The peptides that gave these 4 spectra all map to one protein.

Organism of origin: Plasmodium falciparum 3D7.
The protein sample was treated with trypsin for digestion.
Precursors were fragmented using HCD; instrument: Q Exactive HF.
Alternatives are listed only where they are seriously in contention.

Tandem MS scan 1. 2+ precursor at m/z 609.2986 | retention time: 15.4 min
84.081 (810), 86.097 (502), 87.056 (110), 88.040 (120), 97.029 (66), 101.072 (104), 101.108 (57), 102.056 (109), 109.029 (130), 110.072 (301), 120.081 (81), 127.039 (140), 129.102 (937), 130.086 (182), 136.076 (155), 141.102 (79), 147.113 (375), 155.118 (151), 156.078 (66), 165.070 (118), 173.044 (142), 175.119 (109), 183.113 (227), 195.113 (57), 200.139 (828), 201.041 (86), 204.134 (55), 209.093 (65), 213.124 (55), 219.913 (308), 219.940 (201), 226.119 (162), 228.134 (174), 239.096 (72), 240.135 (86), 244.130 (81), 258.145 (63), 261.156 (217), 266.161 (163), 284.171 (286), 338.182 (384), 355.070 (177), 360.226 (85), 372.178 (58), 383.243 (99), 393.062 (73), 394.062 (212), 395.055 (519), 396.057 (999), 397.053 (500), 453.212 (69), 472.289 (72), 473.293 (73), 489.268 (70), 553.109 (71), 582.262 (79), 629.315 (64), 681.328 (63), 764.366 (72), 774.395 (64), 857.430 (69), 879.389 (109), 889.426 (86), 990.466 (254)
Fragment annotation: {"147.113": "y1", "284.171": "y2", "383.243": "y3", "774.395": "y6", "889.426": "y7", "990.466": "y8", "228.134": "b2", "129.102": "y1-H2O", "130.086": "y1-NH3", "266.161": "y2-H2O", "87.056": "a1", "200.139": "a2", "84.081": "imm(K-NH3)", "86.097": "imm(L/I)", "88.040": "imm(D)", "101.108": "imm(K)", "110.072": "imm(H)", "136.076": "imm(Y)"}
Top hit: NLTDNNYVHK [near certain]

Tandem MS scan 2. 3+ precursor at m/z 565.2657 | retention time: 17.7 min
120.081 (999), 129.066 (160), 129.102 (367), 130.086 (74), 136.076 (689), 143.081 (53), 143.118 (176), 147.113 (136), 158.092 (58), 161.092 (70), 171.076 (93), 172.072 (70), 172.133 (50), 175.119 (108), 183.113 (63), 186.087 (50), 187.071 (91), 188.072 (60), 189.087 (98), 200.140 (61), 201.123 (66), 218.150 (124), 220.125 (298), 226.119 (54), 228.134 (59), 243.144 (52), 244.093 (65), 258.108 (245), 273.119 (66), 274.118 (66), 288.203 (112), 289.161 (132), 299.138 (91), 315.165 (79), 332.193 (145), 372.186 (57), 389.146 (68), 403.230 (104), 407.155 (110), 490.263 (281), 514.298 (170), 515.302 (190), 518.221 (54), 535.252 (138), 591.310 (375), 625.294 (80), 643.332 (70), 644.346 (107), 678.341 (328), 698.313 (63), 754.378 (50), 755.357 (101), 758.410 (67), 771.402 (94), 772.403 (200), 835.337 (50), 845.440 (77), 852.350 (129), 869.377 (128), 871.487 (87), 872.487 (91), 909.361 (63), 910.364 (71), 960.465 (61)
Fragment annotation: {"147.113": "y1", "218.150": "y2", "332.193": "y3", "403.230": "y4", "490.263": "y5", "591.310": "y6", "678.341": "y7", "243.144": "b2", "372.186": "b3", "535.252": "b4", "698.313": "b5", "869.377": "b7", "129.102": "y1-H2O", "130.086": "y1-NH3", "200.140": "y2-H2O", "201.123": "y2-NH3", "315.165": "y3-NH3", "226.119": "b2-NH3", "518.221": "b4-NH3", "852.350": "b7-NH3", "158.092": "internal AN-CO", "161.092": "internal ST-CO", "171.076": "internal ST-H2O", "172.072": "internal GN", "186.087": "internal AN", "189.087": "internal ST", "244.093": "internal NE", "273.119": "internal SAN", "389.146": "internal NEY-H2O", "407.155": "internal NEY", "120.081": "imm(F)", "136.076": "imm(Y)"}
Top hit: KNEYYGNFSTSANAK [near certain]

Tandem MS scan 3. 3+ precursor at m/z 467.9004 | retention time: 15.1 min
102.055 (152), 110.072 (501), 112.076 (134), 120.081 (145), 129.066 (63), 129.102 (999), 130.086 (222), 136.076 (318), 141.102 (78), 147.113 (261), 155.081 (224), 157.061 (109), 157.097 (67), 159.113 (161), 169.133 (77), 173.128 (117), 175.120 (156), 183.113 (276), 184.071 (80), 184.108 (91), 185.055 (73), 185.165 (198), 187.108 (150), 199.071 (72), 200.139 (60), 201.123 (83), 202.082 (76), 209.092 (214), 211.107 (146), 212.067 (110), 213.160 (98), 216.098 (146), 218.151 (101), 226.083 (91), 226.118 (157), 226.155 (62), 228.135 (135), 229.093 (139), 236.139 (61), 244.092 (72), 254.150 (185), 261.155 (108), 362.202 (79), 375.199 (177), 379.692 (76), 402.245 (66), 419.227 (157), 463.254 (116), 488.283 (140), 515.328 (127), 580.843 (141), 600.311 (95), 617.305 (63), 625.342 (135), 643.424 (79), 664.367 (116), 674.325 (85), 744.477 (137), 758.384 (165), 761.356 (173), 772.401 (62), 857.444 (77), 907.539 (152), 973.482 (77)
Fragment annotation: {"147.113": "y1", "261.155": "y2", "375.199": "y3", "488.283": "y4", "625.342": "y5", "973.482": "y8", "228.135": "b2", "129.102": "y1-H2O", "130.086": "y1-NH3", "211.107": "b2-NH3", "200.139": "a2", "110.072": "imm(H)", "120.081": "imm(F)"}
Top hit: LNNSSNFHINNK [near certain]

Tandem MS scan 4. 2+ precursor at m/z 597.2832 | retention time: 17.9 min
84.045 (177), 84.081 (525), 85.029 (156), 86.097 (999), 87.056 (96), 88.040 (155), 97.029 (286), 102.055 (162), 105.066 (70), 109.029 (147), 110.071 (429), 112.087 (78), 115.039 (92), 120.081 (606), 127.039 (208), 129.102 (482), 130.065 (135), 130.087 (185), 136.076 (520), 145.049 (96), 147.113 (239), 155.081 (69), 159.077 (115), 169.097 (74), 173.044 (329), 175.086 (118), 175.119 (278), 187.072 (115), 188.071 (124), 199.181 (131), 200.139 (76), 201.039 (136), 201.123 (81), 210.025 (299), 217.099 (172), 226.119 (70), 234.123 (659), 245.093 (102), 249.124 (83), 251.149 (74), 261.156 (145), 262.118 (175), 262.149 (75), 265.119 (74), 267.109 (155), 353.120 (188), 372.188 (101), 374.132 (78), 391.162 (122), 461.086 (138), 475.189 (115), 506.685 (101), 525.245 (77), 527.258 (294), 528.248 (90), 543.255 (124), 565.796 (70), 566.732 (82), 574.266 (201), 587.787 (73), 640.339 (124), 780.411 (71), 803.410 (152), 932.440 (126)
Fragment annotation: {"147.113": "y1", "261.156": "y2", "527.258": "y4", "640.339": "y5", "803.410": "y6", "932.440": "y7", "262.118": "b2", "391.162": "b3", "129.102": "y1-H2O", "130.087": "y1-NH3", "372.188": "y3-H2O", "245.093": "b2-NH3", "374.132": "b3-NH3", "87.056": "a1", "234.123": "a2", "251.149": "internal LH", "267.109": "internal HE", "543.255": "internal EYLH", "84.045": "imm(E-H2O)", "84.081": "imm(K-NH3)", "86.097": "imm(L/I)", "102.055": "imm(E)", "110.071": "imm(H)", "120.081": "imm(F)", "136.076": "imm(Y)"}
Top hit: NFEYLHENK [near certain]

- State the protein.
  Erythrocyte membrane-associated antigen (PF3D7_0703500, Q8IC35).